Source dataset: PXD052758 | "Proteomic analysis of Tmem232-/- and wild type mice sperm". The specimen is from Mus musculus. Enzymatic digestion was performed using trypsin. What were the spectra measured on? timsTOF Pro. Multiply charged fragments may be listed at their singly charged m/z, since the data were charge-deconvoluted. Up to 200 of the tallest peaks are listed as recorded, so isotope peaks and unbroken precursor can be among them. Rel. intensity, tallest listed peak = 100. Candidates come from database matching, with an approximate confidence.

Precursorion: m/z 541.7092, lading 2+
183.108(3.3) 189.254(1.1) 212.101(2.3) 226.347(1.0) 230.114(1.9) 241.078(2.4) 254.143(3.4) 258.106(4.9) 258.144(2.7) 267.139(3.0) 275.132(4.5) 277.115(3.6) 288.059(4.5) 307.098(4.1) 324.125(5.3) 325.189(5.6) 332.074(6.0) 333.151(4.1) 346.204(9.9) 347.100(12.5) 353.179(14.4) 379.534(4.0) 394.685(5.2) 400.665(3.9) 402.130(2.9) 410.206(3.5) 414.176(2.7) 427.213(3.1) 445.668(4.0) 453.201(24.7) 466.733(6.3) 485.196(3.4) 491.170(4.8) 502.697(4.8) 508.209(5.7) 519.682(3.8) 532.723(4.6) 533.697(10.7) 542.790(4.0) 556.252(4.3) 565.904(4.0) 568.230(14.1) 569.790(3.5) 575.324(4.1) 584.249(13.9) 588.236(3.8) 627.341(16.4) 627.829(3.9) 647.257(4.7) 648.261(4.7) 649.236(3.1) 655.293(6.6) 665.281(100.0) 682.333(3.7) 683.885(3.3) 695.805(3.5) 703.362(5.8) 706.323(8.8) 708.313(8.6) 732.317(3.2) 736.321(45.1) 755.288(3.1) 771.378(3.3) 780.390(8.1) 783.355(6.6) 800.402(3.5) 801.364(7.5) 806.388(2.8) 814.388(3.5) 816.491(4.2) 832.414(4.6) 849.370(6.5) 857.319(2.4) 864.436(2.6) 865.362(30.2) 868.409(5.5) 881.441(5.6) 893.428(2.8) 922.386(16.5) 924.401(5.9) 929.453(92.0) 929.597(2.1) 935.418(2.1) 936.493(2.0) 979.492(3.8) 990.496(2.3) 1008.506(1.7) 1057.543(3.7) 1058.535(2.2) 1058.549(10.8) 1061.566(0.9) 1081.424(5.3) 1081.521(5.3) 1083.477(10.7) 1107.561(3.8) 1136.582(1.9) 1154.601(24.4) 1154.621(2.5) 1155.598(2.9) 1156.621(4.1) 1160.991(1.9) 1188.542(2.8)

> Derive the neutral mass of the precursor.
1081.404 Da, i.e. (m/z − 1.00728) × 2.

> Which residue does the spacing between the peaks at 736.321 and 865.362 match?
The step is 129.041; glutamate (E) has residue mass 129.043 and matches it.

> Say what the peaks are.
- 453.201: y3
- 568.230: y4
- 665.281: y5
- 333.151: y5++
- 736.321: y6
- 865.362: y7
- 922.386: y8
- 347.100: b3
- 648.261: y5-NH3
- 258.106: internal-GEA
- 491.170: internal-PDYD

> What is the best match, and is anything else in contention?
1) C(cam)GEAPDYDR - 0.99

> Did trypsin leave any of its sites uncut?
The peptide contains none.

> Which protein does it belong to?
Glutathione S-transferase Mu 5 (Gstm5, P48774), residues 38 to 46.

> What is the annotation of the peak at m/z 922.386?
m/z 922.386 is identified as y8, representing the last 8 residues (GEAPDYDR), charge 1+.

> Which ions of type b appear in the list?
b3.